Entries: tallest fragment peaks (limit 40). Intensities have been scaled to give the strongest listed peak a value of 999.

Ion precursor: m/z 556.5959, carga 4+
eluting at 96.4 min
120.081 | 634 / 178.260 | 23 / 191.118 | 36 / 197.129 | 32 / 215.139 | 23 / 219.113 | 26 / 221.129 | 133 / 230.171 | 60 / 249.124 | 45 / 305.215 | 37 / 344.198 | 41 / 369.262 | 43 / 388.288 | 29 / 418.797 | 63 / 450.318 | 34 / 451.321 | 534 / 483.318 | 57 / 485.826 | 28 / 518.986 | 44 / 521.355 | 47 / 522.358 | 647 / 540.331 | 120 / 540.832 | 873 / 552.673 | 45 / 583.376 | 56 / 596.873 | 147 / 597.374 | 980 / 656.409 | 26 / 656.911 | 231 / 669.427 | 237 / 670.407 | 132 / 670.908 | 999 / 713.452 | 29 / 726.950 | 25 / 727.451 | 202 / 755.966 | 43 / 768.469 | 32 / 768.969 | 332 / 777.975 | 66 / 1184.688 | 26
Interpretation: [TMTpro]-K[TMTpro]VEDLFLTFAK[TMTpro]
Conf.: high
Elemental formula: C87[13C]21H174N16[15N]6O26
Calculated monoisotopic mass: 2222.3496 Da
Mass error: +2.2 ppm
Matched intensity: 83%
Bonds covered: 10 of 10
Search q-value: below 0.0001
Source protein: Spectrin alpha chain, non-erythrocytic 1 (Sptan1, P16546)
Location: 2088-2098
Species: Mus musculus
Observed mass: 2222.354 Da
Residues the ladder does not order: none
Ion assignments:
451.32 → y1 +K[TMTpro]
522.36 → y2 +A
669.43 → y3 +F
369.26 → b1++ +[TMTpro]-K[TMTpro]
418.80 → b2++ +V
483.32 → b3++ +E
540.83 → b4++ +D
597.37 → b5++ +L
670.91 → b6++ +F
727.45 → b7++ +L
777.98 → b8++ +T
768.97 → b8-H2O++
191.12 → int FA-CO
197.13 → int LT-H2O
215.14 → int LT
219.11 → int FA
221.13 → int TF-CO
249.12 → int TF
120.08 → imm. F
305.22 → whole tag

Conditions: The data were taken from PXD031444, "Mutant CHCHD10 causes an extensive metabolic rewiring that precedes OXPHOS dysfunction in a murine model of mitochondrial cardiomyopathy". The sample comes from Mus musculus. Recorded for this sample: material: heart. enzyme=trypsin. The fragmentation method was HCD, and the measurements were made on Orbitrap Fusion Lumos.